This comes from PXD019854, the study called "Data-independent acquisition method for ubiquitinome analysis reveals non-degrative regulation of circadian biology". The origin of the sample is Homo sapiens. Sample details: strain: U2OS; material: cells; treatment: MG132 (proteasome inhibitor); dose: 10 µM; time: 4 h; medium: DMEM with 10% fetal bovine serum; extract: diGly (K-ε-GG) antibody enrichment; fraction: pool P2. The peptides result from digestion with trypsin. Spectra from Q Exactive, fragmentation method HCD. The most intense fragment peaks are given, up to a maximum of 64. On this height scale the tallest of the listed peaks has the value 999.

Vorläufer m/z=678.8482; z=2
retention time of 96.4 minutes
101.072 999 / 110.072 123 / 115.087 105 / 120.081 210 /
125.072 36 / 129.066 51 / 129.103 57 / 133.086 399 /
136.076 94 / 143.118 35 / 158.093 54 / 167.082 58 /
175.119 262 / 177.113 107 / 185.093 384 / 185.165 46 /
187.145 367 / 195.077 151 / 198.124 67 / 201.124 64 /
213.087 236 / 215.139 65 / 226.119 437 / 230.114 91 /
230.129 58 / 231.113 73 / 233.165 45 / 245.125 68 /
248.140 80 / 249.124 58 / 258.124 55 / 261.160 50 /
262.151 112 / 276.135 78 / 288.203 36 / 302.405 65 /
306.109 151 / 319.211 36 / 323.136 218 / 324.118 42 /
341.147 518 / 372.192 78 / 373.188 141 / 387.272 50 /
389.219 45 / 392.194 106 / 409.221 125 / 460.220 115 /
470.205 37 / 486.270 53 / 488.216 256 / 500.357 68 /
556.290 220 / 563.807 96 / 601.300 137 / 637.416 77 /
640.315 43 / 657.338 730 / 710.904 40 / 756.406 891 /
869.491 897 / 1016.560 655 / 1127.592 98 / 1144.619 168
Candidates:
#1 DPQFLVTFFSR | 90%
Monoisotopic mass: 1355.6874 Da | Intensity explained: 79% | Backbone bonds with an ion: 9 of 10 | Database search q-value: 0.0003 | Protein match: UPF0598 protein C8orf82 (C8orf82, Q6P1X6) | Residues whose order the peaks leave open: D1-P2
Explained peaks: {"101.072": "immonium Q", "120.081": "immonium F", "158.093": "y1-NH3", "175.119": "y1", "185.093": "a2", "195.077": "b2-H2O", "198.124": "internal PQ-CO", "201.124": "internal VT", "213.087": "b2", "226.119": "internal PQ", "231.113": "internal TF-H2O", "233.165": "internal FL-CO", "245.125": "y2-NH3", "248.140": "internal QF-CO", "249.124": "internal TF", "261.160": "internal FL", "262.151": "y2", "276.135": "internal QF", "323.136": "b3-H2O", "324.118": "b3-NH3", "341.147": "b3", "373.188": "internal PQF", "389.219": "internal QFL", "392.194": "y3-NH3", "409.221": "y3", "460.220": "a4", "470.205": "b4-H2O", "486.270": "internal PQFL", "488.216": "b4", "556.290": "y4", "563.807": "y9-H2O²⁺", "601.300": "b5", "640.315": "y5-NH3", "657.338": "y5", "756.406": "y6", "869.491": "y7", "1016.560": "y8", "1127.592": "y9-NH3", "1144.619": "y9"}